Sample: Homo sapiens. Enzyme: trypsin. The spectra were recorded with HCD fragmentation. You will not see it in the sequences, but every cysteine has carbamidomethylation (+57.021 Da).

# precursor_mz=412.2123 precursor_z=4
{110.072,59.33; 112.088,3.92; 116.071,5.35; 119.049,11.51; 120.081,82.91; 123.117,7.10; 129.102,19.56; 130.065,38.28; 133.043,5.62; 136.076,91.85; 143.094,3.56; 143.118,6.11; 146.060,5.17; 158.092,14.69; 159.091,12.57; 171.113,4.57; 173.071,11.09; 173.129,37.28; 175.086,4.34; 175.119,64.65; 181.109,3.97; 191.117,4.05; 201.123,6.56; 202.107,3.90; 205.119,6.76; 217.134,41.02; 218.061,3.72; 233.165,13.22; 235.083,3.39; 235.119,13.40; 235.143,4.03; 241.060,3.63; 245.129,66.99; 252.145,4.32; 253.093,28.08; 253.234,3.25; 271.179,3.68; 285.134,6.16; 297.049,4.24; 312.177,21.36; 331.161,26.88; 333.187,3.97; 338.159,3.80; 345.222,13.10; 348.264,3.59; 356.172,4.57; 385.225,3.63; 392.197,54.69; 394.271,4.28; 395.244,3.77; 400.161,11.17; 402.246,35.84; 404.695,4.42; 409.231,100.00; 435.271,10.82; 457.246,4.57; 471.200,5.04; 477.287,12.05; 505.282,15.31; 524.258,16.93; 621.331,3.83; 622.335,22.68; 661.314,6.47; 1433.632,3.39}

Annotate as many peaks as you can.
y(1) +R = 175.119, y(2) +H = 312.177, y(3) +P = 409.231, y(3)++ = 205.119, y(4) +D = 524.258, y(5) +H = 661.314, y(5)++ = 331.161, y(6)++ +F = 404.695, b(2) +PF = 245.129, b(3) +F = 392.197, b(4) +L = 505.282, y(1)-NH3 = 158.092, a(2) = 217.134, a(4) = 477.287, internal VA-CO = 143.118, internal VA = 171.113, internal PH = 235.119, internal HD = 253.093, internal FH = 285.134, internal AFH = 356.172, internal FHD = 400.161, internal AFHD = 471.200, immonium H = 110.072, immonium R-NH3 = 112.088, immonium F = 120.081, immonium Y = 136.076

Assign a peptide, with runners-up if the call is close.
PFFLYVAFHDPHR
Probability correct: 99%

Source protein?
N-sulphoglucosamine sulphohydrolase (SGSH, P51688), residues 170 to 182.

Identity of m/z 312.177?
m/z 312.177 is identified as y(2), representing the last 2 residues (HR), charge 1+.

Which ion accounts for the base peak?
The ion y(3) gives the peak at m/z 409.231; it corresponds to the last 3 residues (PHR), charge 1+.

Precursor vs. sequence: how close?
Theory gives m/z 412.2123; the error is then 0.0 ppm.